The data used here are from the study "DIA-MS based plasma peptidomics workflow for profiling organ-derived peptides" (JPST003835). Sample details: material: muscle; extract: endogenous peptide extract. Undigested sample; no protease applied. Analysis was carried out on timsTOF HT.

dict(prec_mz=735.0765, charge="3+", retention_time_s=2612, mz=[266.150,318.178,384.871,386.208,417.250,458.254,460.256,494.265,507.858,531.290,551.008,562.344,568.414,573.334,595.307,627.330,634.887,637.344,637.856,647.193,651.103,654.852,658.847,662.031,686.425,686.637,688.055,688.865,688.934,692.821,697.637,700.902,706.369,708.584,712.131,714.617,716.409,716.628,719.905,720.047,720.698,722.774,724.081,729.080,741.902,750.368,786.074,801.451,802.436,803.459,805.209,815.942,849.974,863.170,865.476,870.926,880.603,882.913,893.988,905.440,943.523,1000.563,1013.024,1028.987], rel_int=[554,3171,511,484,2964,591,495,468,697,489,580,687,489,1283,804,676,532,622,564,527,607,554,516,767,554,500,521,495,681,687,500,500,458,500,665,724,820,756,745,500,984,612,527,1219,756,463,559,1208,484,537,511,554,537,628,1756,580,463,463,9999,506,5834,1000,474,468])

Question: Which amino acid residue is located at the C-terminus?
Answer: Q = glutamine.

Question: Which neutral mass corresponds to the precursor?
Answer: That works out to 2202.208 Da: (m/z − 1.00728) × 3.

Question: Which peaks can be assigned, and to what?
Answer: 318.178 b3, 417.250 b4, 460.256 y4, 531.290 b6, 573.334 y5, 637.344 y11^2, 686.425 y6, 729.080 precursor-H2O^3, 801.451 y7, 802.436 b9, 815.942 b16^2, 865.476 y16^2, 893.988 y17^2, 943.523 y18^2

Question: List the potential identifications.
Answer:
#1 GFLVGGASLKPEFVDIINAKQ: 0.99

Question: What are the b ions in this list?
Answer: b3, b4, b6, b9 and b16.

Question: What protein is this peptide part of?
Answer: Triosephosphate isomerase (Tpi1, P17751), residues 229 to 249.

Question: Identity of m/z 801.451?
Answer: The identity of the m/z 801.451 peak is y7: the last 7 residues (DIINAKQ), charge 1+.

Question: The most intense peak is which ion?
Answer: The peak at m/z 893.988 comes from y17^2, that is, the last 17 residues (GGASLKPEFVDIINAKQ), charge 2+.